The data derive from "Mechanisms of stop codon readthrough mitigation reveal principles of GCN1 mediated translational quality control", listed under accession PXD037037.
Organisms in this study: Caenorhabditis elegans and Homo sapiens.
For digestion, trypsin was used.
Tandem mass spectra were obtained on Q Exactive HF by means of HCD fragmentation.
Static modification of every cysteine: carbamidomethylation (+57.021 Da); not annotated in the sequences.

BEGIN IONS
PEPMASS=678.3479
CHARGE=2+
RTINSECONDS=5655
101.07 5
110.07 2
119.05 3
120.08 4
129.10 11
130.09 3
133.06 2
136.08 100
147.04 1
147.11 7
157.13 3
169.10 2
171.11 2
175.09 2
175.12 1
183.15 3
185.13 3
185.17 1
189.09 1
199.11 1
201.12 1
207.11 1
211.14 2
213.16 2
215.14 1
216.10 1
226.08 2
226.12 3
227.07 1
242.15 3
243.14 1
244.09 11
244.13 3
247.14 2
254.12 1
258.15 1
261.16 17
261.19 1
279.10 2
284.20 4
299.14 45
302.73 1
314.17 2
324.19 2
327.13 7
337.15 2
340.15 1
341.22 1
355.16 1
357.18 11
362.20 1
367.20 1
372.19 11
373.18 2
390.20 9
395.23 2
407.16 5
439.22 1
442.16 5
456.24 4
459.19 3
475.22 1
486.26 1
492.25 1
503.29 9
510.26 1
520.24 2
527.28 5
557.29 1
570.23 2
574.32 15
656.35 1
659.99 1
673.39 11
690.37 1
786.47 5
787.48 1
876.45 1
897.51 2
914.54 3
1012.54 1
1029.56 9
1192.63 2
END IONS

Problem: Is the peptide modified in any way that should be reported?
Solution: Nope.

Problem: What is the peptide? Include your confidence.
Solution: YYDQLVAIENK [confident, 99%]

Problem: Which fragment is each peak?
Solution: 101.07 imm(Q); 129.10 y1-H2O+; 130.09 y1-NH3+; 136.08 imm(Y); 147.11 y1+; 157.13 int AI-CO; 171.11 int VA; 185.13 int AI; 185.17 int LV-CO; 213.16 int LV; 215.14 int IE-CO; 216.10 int DQ-CO; 242.15 int QL; 243.14 int IE; 244.09 int DQ; 244.13 y2-NH3+; 261.16 y2+; 279.10 int YD; 284.20 int LVA; 299.14 a2+; 314.17 int AIE; 327.13 b2+; 341.22 int QLV; 357.18 int DQL; 372.19 y3-H2O+; 373.18 y3-NH3+; 390.20 y3+; 407.16 int YDQ; 442.16 b3+; 456.24 int DQLV; 486.26 y4-NH3+; 503.29 y4+; 520.24 int YDQL; 557.29 y5-NH3+; 570.23 b4+; 574.32 y5+; 673.39 y6+; 786.47 y7+; 897.51 y8-NH3+; 914.54 y8+; 1012.54 y9-NH3+; 1029.56 y9+; 1192.63 y10+